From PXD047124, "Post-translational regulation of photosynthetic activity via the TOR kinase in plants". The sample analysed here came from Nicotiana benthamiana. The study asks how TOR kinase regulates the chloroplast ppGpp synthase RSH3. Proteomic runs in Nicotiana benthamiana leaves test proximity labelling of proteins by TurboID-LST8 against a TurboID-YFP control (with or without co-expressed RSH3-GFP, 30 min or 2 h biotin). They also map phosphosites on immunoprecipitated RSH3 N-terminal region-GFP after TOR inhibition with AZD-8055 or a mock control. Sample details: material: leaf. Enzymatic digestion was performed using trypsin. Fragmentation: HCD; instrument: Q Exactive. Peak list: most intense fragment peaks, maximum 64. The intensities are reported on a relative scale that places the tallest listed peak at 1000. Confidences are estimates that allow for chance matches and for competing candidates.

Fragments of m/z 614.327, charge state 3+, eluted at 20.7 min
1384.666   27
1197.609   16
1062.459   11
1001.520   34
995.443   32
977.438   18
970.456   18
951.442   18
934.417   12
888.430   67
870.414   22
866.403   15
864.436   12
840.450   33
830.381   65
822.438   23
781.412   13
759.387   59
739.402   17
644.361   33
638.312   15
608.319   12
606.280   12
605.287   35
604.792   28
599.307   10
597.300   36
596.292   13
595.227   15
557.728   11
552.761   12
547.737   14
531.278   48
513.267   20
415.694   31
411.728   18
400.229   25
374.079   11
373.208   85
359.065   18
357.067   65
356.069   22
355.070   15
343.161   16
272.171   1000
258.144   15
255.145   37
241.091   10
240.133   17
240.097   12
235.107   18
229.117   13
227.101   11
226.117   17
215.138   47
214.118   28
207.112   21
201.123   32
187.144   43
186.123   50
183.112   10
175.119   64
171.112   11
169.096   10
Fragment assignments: 373.208: y3, 531.278: y5, 644.361: y6, 759.387: y7, 888.430: y8, 1001.520: y9, 864.436: y16 2+, 215.138: b2, 739.402: b7, 840.450: b8, 1197.609: b11, 599.307: b11 2+, 258.144: y2-H2O, 229.117: y4-NH3 2+, 513.267: y5-H2O, 870.414: y8-H2O, 822.438: b8-H2O, 411.728: b8-H2O 2+, 187.144: a2, 608.319: precursor-H2O 3+
Ranked matches:
- LTNKPNATIEDIGTPEK, confident
Modified residues: none
Chemical formula: C79H133N21O29
Theoretical neutral mass: 1839.9578 Da
Share of listed intensity explained: 24%
Bond coverage: 9 of 16
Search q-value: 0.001
Precursor neutral mass: 1839.959 Da
Order not shown by the fragments: N3-A7, G13-T14, P15-K17